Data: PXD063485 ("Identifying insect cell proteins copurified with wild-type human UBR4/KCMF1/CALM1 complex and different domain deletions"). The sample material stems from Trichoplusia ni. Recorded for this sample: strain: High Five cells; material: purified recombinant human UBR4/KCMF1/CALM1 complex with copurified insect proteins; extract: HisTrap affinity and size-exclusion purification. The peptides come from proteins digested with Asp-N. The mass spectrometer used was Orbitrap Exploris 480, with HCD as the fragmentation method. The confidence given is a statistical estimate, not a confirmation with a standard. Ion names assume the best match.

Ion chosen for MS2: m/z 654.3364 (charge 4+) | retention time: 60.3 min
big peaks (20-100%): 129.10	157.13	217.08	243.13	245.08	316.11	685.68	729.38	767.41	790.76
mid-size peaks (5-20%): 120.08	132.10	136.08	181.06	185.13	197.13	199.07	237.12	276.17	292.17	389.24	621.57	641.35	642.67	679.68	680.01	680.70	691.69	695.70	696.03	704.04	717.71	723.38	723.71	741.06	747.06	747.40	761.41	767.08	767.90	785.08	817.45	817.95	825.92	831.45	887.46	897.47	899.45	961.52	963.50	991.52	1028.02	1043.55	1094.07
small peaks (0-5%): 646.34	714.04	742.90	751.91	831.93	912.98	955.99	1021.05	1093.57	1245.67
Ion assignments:
132.10	y1
389.24	y3
817.45	y14^2
897.47	y15^2
961.52	y16^2
641.35	y16^3
695.70	y17^3
1093.57	y18^2
729.38	y18^3
767.08	y19^3
790.76	y20^3
245.08	b2
316.11	b3
243.13	y2-H2O
217.08	a2
157.13	AI-CO internal
185.13	AI internal
276.17	FK internal
292.17	YK internal
120.08	immonium F
136.08	immonium Y
696.03	y17^3 iso1
767.41	y19^3 iso1
817.95	y14^2 iso1
1094.07	y18^2 iso1
Assignment: DEAITYKC[+57.0215]PKDREGKSSLFKEL (confidence 90%)
Modified residues: carbamidomethylation on C8
Error: +2.2 ppm
Matched intensity: 57%
Bonds covered: 9 of 21
Precursor neutral mass: 2613.316 Da